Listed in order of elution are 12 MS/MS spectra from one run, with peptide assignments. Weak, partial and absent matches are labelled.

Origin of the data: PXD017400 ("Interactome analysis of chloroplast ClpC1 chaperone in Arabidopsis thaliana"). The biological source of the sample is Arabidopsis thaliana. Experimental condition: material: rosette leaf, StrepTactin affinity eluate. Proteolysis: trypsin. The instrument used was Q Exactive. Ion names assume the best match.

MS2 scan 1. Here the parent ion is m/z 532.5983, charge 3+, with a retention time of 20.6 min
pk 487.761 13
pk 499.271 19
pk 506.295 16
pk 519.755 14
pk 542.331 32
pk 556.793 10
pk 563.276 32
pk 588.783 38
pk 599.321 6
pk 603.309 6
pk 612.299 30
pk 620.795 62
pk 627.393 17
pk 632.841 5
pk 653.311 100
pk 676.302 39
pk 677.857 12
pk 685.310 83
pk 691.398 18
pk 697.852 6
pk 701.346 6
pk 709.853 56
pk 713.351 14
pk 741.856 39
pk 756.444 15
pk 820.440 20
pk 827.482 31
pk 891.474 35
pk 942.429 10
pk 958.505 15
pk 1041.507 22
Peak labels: 487.76 [y8-CH4SO++]; 519.76 [y8++]; 563.28 [y9++]; 620.80 [y10++]; 653.31 [y11-CH4SO++]; 676.30 [y11-H2O++]; 685.31 [y11++]; 691.40 [y5]; 709.85 [y12-CH4SO++]; 741.86 [y12++]; 820.44 [y6]; 891.47 [y7]
Top candidate: LLEDSM(+15.99)AEK(+57.02)MLSR
Assignment confidence: 0.45
Other candidates: LLEDSM(+15.99)AEKM(+57.02)LSR, probability 0.25

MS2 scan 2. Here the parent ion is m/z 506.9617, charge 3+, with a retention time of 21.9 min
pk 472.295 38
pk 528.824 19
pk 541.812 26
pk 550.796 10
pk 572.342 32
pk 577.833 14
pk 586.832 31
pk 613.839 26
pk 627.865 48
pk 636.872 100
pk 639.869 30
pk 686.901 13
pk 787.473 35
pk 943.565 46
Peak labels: 472.30 [y8++]; 528.82 [y9++]; 572.34 [y10++]; 627.87 [y11-H2O++]; 636.87 [y11++]; 787.47 [y6]; 943.57 [y8]
Top candidate: FVESLGVEK(+57.02)IGKR
Assignment confidence: 0.15
Other candidates: FVESLGVEKIGK(+57.02)R, probability 0.15; FVESLGVE(+57.02)KIGKR, probability 0.05

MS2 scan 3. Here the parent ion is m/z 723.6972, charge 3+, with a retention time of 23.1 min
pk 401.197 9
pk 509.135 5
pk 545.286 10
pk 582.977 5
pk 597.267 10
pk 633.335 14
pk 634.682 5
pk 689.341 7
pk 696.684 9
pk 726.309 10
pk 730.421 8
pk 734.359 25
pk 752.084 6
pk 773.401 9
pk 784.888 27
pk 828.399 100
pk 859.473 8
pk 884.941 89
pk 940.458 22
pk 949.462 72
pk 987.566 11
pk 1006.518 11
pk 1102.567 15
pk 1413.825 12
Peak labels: 401.20 [b4]; 633.34 [y9++]; 730.42 [y5]; 734.36 [y11++]; 784.89 [y12++]; 828.40 [y13++]; 859.47 [y6]; 884.94 [y14++]; 940.46 [y15-H2O++]; 949.46 [y15++]; 987.57 [y7]; 1102.57 [y8]
Top candidate: SAIELSTSDYDKEK(+57.02)LQER
Assignment confidence: 0.50
Other candidates: SAIELSTSDYDKEKLQE(+57.02)R, probability 0.20

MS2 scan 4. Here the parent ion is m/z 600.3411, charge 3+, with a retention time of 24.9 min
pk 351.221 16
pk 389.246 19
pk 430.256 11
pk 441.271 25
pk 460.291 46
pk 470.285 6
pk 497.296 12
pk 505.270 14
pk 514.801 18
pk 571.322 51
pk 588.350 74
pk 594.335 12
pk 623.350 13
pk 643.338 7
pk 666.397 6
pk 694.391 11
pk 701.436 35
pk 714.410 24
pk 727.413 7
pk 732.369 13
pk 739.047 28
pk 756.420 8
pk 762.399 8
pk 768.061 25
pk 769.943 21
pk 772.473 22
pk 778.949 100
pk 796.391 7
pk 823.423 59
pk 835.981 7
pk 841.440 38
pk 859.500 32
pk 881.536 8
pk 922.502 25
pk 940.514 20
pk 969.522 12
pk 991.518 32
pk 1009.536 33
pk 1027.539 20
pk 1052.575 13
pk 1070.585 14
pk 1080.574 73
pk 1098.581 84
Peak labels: 351.22 [y6++]; 389.25 [y3]; 430.26 [y8++]; 460.29 [y4]; 505.27 [b9-H2O++]; 571.32 [y5-NH3]; 588.35 [y5]; 594.34 [p-H2O+++]; 623.35 [b5-H2O]; 694.39 [b6-H2O]; 701.44 [y6]; 714.41 [y13++]; 769.94 [y14-H2O++]; 772.47 [y7]; 778.95 [y14++]; 823.42 [b7-H2O]; 841.44 [b7]; 859.50 [y8]; 922.50 [b8-H2O]; 940.51 [b8]; 1009.54 [b9-H2O]; 1027.54 [b9]; 1070.59 [y10-NH3]; 1080.57 [b10-H2O]; 1098.58 [b10]
Top candidate: EIELRAEVSAIQAK(+57.02)GK
Assignment confidence: 0.65
Other candidates: EIELRAEVSAIQAKGK(+57.02), probability 0.10

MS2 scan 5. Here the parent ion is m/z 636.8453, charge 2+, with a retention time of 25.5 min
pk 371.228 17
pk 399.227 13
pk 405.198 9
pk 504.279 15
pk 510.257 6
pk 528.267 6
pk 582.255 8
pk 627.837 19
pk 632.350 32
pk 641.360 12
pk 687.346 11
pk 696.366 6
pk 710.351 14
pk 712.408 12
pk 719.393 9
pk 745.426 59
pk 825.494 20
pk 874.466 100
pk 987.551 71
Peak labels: 371.23 [a3]; 399.23 [b3]; 504.28 [y4]; 510.26 [b4-H2O]; 528.27 [b4]; 627.84 [p-H2O++]; 641.36 [b5]; 745.43 [y6]; 874.47 [y7]; 987.55 [y8]
Top candidate: K(+27.99)EIELQVTER
Assignment confidence: 0.60
Other candidates: (+27.99)-KEIELQVTER, probability 0.25

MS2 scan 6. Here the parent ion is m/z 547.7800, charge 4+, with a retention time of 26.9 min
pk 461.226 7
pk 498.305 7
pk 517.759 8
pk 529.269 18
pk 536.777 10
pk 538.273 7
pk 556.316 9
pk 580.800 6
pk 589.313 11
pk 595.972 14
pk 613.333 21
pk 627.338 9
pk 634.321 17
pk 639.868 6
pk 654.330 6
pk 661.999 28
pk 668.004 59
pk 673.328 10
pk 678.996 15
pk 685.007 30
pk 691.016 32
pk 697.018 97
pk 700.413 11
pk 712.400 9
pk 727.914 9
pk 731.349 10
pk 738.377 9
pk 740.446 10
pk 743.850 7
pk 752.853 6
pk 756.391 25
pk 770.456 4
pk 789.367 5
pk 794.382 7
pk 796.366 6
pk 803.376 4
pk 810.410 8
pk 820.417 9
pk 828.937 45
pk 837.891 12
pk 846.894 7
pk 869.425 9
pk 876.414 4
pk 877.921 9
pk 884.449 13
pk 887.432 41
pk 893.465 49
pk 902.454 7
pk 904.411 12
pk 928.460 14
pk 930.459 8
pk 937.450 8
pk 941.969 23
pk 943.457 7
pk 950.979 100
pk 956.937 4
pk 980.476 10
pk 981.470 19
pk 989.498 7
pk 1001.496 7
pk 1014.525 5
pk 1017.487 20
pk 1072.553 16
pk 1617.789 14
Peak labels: 498.31 [y4]; 536.78 [y8++]; 595.97 [y14+++]; 634.32 [y15+++]; 668.00 [y16+++]; 697.02 [y17+++]; 727.91 [y11++]; 738.38 [y6-H2O]; 756.39 [y6]; 828.94 [y13++]; 869.43 [y7-H2O]; 887.43 [y7]; 893.47 [y14++]; 941.97 [y15-H2O++]; 950.98 [y15++]; 1001.50 [y16++]; 1072.55 [y8]
Top candidate: VSTDESDRLLK(+57.02)MEETLHK
Assignment confidence: 0.75
Other candidates: none in contention

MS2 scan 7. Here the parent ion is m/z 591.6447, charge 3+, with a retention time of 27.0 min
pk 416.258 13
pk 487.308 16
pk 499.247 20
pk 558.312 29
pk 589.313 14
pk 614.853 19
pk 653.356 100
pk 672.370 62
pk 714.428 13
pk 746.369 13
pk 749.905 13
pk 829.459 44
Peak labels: 416.26 [y3]; 487.31 [y4]; 558.31 [y9++]; 614.85 [y10++]; 672.37 [y11++]; 714.43 [y6]; 829.46 [y7]
Top candidate: SDNIDLTK(+57.02)DNLALQR
Assignment confidence: 0.70
Other candidates: none in contention

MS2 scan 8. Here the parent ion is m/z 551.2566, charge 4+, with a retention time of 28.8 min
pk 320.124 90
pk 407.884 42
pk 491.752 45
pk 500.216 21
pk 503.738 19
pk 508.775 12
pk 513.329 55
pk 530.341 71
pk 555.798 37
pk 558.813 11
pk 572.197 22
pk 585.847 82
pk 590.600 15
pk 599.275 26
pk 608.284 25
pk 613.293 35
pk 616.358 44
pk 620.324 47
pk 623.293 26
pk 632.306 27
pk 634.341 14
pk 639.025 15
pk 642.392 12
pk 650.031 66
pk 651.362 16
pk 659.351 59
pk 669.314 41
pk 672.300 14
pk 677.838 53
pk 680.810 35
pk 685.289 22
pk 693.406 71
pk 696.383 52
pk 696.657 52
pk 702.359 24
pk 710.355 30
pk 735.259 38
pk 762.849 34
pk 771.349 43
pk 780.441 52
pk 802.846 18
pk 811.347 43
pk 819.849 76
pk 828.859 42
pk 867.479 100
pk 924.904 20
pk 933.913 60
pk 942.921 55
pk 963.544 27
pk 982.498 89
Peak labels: 320.12 [internal GFD]; 491.75 [y8++]; 530.34 [y4]; 555.80 [y9++]; 590.60 [y14+++]; 620.32 [y10++]; 669.31 [y11-NH3++]; 677.84 [y11++]; 685.29 [b6]; 693.41 [y5]; 780.44 [y6]; 819.85 [y13-H2O++]; 828.86 [y13++]; 867.48 [y7]; 933.91 [y15-H2O++]; 942.92 [y15++]; 982.50 [y8]
Top candidate: IGFDLDYDEKDSSYNRIK with an aluminium ion in place of three protons (+23.958 Da) (unlocalised)
Assignment confidence: 0.90
Other candidates: none in contention

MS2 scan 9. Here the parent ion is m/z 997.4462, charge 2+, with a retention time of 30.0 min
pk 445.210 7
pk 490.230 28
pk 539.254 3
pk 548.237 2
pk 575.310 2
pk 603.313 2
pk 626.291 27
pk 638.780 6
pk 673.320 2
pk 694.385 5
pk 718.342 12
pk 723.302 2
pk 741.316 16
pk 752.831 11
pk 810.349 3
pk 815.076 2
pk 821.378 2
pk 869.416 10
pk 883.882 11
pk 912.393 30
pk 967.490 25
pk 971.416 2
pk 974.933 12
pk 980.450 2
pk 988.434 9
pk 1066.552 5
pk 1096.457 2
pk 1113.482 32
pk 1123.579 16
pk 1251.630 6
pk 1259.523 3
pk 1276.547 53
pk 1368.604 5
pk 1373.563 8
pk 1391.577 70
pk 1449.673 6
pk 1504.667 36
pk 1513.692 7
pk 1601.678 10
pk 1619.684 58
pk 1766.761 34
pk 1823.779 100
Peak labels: 490.23 [b4]; 539.25 [y4]; 548.24 [y9-H2O++]; 603.31 [b5]; 626.29 [y5]; 638.78 [y10++]; 718.34 [b6]; 723.30 [y6-H2O]; 741.32 [y6]; 752.83 [y12++]; 810.35 [y13++]; 869.42 [y7]; 883.88 [y14++]; 912.39 [y15++]; 980.45 [y8-H2O]; 988.43 [p-H2O++]; 1096.46 [y9-NH3]; 1113.48 [y9]; 1259.52 [y10-NH3]; 1276.55 [y10]; 1368.60 [b11]; 1373.56 [y11-H2O]; 1391.58 [y11]; 1504.67 [y12]; 1601.68 [y13-H2O]; 1619.68 [y13]; 1766.76 [y14]; 1823.78 [y15]
Top candidate: (+57.02)-IGFDLDYDEKDSSYNR
Assignment confidence: 0.90
Other candidates: none in contention
Calculated mass: 1992.8701 Da
Bonds covered: 11 of 15
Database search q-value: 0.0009

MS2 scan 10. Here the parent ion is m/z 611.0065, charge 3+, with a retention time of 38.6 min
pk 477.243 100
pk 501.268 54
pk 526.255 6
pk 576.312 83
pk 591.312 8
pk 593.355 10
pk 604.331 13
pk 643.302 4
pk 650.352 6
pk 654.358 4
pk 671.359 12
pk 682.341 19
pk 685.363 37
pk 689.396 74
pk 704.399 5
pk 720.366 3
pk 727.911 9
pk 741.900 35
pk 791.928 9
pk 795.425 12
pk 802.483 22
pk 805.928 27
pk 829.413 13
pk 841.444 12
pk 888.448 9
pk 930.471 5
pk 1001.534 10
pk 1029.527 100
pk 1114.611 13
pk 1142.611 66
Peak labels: 477.24 [y5]; 576.31 [y6]; 591.31 [b5]; 689.40 [y7]; 704.40 [b6]; 802.48 [y8]; 1001.53 [a9]; 1029.53 [b9]; 1114.61 [a10]; 1142.61 [b10]
Top candidate: LSFKDID(-18.01)EVILVGGSTR
Assignment confidence: 0.25
Other candidates: LSFKDIDE(-18.01)VILVGGSTR, probability 0.10

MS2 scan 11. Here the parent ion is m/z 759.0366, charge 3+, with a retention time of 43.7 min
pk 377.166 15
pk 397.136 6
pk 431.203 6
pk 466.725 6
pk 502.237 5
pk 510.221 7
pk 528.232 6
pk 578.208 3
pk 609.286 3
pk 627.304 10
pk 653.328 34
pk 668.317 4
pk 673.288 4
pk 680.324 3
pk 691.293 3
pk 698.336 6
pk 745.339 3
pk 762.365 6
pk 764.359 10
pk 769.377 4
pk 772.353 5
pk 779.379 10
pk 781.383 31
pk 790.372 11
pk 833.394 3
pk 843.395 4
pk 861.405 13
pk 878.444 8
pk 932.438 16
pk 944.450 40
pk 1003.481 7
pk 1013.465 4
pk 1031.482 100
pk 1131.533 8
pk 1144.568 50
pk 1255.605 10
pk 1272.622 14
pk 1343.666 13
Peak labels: 578.21 [b5]; 653.33 [y5]; 673.29 [b6-H2O]; 691.29 [b6]; 762.37 [a7]; 764.36 [y6-NH3]; 772.35 [b7-H2O]; 781.38 [y6]; 790.37 [b7]; 843.40 [b8-H2O]; 861.41 [b8]; 932.44 [b9]; 944.45 [y7]; 1003.48 [b10]; 1013.47 [y8-H2O]; 1031.48 [y8]; 1131.53 [b11]; 1144.57 [y9]; 1255.61 [y10-NH3]; 1272.62 [y10]; 1343.67 [y11]
Top candidate: YTD(-18.01)ESLVAAAQLSYQYISDR
Assignment confidence: 0.40
Other candidates: YT(-18.01)DESLVAAAQLSYQYISDR, probability 0.20; YTDE(-18.01)SLVAAAQLSYQYISDR, probability 0.15; YTDES(-18.01)LVAAAQLSYQYISDR, probability 0.10

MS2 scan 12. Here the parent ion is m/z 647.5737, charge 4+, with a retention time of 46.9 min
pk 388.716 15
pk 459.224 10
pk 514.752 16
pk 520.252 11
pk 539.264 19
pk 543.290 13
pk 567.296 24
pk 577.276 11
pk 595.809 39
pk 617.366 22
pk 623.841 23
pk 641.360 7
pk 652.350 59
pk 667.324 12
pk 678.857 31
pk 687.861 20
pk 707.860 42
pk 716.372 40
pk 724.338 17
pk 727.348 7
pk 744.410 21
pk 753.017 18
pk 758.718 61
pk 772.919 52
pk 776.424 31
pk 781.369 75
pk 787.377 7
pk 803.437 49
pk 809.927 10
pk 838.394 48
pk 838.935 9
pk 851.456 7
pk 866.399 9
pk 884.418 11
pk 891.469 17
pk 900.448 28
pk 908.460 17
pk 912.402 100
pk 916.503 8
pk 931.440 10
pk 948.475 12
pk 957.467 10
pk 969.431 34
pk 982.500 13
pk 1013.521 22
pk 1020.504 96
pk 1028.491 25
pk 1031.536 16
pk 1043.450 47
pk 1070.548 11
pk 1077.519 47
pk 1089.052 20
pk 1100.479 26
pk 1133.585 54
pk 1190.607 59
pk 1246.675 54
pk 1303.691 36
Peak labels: 388.72 [y7++]; 459.22 [internal PDVF]; 520.25 [b5]; 539.26 [y9++]; 595.81 [y10++]; 652.35 [y11++]; 667.32 [b6]; 707.86 [y12-NH3++]; 716.37 [y12++]; 772.92 [y13++]; 776.42 [y7]; 781.37 [b7]; 912.40 [b8]; 931.44 [y8-NH3]; 948.48 [y8]; 1043.45 [b9]; 1077.52 [y9]; 1190.61 [y10]; 1303.69 [y11]
Top candidate: AHPDVFNMMLQILED(+57.02)GRLTDSK
Assignment confidence: 0.50
Other candidates: AHPDVFNMMLQILE(+57.02)DGRLTDSK, probability 0.20